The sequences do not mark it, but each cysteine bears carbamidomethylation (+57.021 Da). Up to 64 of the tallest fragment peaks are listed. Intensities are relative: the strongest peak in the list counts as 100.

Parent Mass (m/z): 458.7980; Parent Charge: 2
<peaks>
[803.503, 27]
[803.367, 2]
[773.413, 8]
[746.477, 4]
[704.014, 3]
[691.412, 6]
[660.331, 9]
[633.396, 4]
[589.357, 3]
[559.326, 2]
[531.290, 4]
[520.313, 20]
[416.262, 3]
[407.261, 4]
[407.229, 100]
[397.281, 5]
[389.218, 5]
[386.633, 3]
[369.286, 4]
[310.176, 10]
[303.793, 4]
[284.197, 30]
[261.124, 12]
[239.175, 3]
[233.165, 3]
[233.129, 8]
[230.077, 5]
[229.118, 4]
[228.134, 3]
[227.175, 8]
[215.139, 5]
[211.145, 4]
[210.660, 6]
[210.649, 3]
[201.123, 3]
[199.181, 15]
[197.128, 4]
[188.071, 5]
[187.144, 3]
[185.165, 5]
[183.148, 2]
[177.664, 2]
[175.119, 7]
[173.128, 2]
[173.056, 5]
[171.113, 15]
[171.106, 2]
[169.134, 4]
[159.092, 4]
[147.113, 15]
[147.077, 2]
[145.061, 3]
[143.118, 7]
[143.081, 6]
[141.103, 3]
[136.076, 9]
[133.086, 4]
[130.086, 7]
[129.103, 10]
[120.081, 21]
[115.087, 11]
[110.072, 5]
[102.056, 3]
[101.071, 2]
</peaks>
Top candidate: IGLIIPYK
How sure: 0.99
Elemental formula: C46H77N9O10
Matched intensity: 63%
Source protein: Guanylate cyclase (LOC116293024, A0A6P8HUJ0)
Measured neutral mass: 915.581 Da
Order not shown by the fragments: none
Fragment matches: 129.10 is y1-H2O, 130.09 is y1-NH3, 136.08 is Imm-Y, 143.12 is a2, 147.11 is y1, 171.11 is b2, 183.15 is internal IP-CO, 199.18 is internal LI-CO, 211.15 is internal IP, 227.18 is internal LI, 233.13 is internal PY-CO, 261.12 is internal PY, 284.20 is b3, 310.18 is y2, 369.29 is a4, 389.22 is y3-H2O, 397.28 is b4, 407.23 is y3, 520.31 is y4, 633.40 is y5, 746.48 is y6, 803.50 is y7

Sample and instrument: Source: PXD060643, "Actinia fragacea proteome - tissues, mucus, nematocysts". The sample analysed here came from Actinia fragacea. Sample conditions: extract: SDT buffer protein extract, trypsin digest. Proteolysis: trypsin. Instrument and fragmentation method: Q Exactive HF, HCD.